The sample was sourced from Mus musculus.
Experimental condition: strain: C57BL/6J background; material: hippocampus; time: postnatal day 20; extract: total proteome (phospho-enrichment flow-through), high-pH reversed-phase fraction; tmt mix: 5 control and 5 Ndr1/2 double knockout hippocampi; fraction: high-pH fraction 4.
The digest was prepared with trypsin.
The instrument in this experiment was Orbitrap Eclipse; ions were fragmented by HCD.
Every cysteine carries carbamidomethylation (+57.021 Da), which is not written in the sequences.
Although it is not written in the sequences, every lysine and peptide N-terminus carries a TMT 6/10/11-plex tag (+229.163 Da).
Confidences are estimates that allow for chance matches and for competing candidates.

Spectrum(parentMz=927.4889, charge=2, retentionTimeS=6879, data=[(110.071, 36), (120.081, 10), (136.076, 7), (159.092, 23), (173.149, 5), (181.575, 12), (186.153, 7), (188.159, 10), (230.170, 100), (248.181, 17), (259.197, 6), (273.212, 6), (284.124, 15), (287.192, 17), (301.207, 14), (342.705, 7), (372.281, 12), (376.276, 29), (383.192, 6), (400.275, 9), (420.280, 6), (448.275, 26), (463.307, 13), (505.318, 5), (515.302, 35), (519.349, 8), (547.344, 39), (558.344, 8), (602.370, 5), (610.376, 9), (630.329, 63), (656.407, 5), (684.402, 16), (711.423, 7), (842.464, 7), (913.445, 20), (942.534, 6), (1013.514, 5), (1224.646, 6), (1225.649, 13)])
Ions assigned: 376.276 is y1 | 463.307 is y2 | 610.376 is y3 | 711.423 is y4 | 842.464 is y5 | 1224.646 is y9 | 287.192 is b1 | 400.275 is b2 | 515.302 is b3 | 630.329 is b4 | 913.445 is b7 | 259.197 is a1 | 372.281 is a2 | 284.124 is internal-DPA | 383.192 is internal-PADV | 120.081 is imm. F | 230.170 is intact tag
Potential peptides:
1. GLDDPADVMTFSK (0.99)
Elemental formula: C76[13C]8H134N16[15N]2O26S | Matched intensity: 56% | Bonds covered: 10 of 12 | Protein: 4-aminobutyrate aminotransferase, mitochondrial (Abat, P61922) | Species: Mus musculus | Termini: one end was not made by the enzyme